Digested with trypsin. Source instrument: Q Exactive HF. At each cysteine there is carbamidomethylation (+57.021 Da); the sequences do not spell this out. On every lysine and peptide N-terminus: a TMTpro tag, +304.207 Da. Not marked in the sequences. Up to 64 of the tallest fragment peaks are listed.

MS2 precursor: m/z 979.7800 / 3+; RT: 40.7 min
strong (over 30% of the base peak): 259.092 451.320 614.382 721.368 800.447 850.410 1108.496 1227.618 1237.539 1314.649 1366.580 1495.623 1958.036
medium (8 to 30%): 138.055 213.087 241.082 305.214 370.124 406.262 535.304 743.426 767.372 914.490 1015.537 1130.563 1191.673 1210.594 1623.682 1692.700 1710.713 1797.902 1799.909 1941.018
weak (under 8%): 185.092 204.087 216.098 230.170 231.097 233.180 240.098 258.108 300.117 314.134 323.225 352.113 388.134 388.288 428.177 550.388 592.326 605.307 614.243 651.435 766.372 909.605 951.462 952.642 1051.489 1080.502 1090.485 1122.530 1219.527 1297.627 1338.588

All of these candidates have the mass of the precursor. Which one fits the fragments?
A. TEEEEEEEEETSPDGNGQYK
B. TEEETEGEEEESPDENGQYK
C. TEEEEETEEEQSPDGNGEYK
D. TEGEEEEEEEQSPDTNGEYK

Candidate D.

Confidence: 99%
Peak annotations: 1227.618 [y8] | 1108.496 [b7] | 850.410 [b5] | 614.382 [y2] | 451.320 [y1] | 1237.539 [b8] | 800.447 [y4] | 721.368 [b4] | 259.092 [int EE] | 1366.580 [b9] | 1495.623 [b10] | 1314.649 [y9] | 1210.594 [y8-NH3] | 914.490 [y5] | 241.082 [int EE-H2O] | 1015.537 [y6] | 535.304 [b2] | 1623.682 [b11] | 213.087 [int PD] | 743.426 [y3] | 1710.713 [b12] | 370.124 [int EEE-H2O] | 1130.563 [y7] | 406.262 [b1] | 305.214 [tag ion] | 1692.700 [b12-H2O] | 388.134 [int EEE] | 240.098 [int EQ-H2O] | 314.134 [int PDT] | 1090.485 [b7-H2O] | 1080.502 [a7] | 592.326 [b3] | 605.307 [y8-H2O^2] | 216.098 [int QS] | 428.177 [int QSPD] | 300.117 [int SPD] | 1297.627 [y9-NH3] | 185.092 [int SP] | 1338.588 [a9] | 231.097 [int EE-CO] | 258.108 [int EQ] | 1219.527 [b8-H2O] | 614.243 [int PDTNGE]